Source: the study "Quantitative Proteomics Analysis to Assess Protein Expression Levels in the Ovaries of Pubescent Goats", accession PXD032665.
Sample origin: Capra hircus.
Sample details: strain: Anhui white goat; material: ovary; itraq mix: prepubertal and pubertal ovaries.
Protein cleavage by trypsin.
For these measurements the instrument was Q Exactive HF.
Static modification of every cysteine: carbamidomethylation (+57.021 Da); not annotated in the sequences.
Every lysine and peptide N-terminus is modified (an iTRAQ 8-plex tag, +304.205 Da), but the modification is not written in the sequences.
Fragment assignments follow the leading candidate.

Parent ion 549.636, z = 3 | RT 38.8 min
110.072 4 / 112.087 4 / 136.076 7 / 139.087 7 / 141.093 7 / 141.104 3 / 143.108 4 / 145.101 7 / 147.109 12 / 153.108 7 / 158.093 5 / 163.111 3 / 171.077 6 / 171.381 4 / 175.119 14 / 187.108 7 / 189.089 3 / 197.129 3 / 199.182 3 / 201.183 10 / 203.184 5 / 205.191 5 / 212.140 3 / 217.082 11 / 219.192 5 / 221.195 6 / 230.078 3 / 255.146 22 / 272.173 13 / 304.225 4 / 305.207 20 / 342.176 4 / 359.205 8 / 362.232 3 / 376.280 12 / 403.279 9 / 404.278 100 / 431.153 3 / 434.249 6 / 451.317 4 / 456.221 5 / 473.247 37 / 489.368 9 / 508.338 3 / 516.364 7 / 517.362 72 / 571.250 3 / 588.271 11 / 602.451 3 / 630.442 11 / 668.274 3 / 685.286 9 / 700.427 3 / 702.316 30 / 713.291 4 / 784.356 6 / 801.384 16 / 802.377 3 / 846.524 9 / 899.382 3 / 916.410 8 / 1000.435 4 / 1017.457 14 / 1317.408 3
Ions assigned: [(112.087, "imm(R-NH3)"), (158.093, "y1-NH3"), (175.119, "y1"), (217.082, "int. TD"), (230.078, "int. ND"), (255.146, "y2-NH3"), (272.173, "y2"), (342.176, "y3-NH3"), (359.205, "y3"), (404.278, "b1"), (431.153, "int. NDNS"), (456.221, "y4-NH3"), (473.247, "y4"), (489.368, "a2"), (517.362, "b2"), (571.250, "y5-NH3"), (588.271, "y5"), (602.451, "a3"), (630.442, "b3"), (685.286, "y6-NH3"), (702.316, "y6"), (784.356, "y7-NH3"), (801.384, "y7"), (846.524, "b5"), (899.382, "y8-NH3"), (916.410, "y8"), (1000.435, "y9-NH3"), (1017.457, "y9")]
Assignment: VLITDVNDNSPR [very high]
Chemical formula: C63[13C]7H119N20[15N]O24 | Theoretical neutral mass: 1645.8942 Da | Observed mass: 1645.886 Da | Order taken from the database: none